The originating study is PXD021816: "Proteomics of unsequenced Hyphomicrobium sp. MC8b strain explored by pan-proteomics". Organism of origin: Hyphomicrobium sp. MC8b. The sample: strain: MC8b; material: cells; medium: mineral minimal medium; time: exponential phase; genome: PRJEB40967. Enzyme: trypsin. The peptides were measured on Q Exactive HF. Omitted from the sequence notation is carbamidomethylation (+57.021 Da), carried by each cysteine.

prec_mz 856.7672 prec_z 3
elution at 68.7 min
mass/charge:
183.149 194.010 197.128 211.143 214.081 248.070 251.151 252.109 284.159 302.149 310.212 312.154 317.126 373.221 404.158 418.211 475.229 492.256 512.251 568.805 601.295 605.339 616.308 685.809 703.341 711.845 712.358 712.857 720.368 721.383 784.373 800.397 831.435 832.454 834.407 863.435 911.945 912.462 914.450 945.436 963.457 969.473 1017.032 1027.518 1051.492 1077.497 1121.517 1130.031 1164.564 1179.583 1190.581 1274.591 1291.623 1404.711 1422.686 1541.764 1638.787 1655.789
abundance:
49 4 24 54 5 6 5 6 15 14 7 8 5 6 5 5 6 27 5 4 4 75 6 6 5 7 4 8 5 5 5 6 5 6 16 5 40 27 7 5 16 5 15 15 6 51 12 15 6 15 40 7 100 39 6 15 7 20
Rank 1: LPVSCGVSINHLTLNENDIGPYR (confidence 99%)
Elemental formula: C111H178N32O36S
Calculated mass: 2567.2802 Da
Precursor mass error: -0.2 ppm
Share of listed intensity explained: 77%
Backbone bonds with an ion: 14 of 22
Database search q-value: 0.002
Protein: Dihydroorotase (SAMN04488557_0978, A0A1I7N103)
Position in protein: 264-286
Termini: one end was not made by the enzyme
Residues the ladder does not order: L1-P2, S4-S8, G20-R23
Peak identities: a2+ 183.15, internal PV 197.13, b2+ 211.14, internal SC 248.07, internal HL 251.15, internal NH 252.11, internal PVS 284.16, b3+ 310.21, internal CGV 317.13, internal VSCG 404.16, y3-NH3+ 418.21, y4-NH3+ 475.23, y4+ 492.26, y5+ 605.34, y6-NH3+ 703.34, y6+ 720.37, b8+ 800.40, y7+ 834.41, y8-H2O+ 945.44, y8+ 963.46, y17-NH3++ 969.47, b10+ 1027.52, y9+ 1077.50, y20-NH3++ 1121.52, y20++ 1130.03, b11+ 1164.56, y21++ 1179.58, y10+ 1190.58, y11-NH3+ 1274.59, y11+ 1291.62, y12+ 1404.71, y13+ 1541.76, y14-NH3+ 1638.79, y14+ 1655.79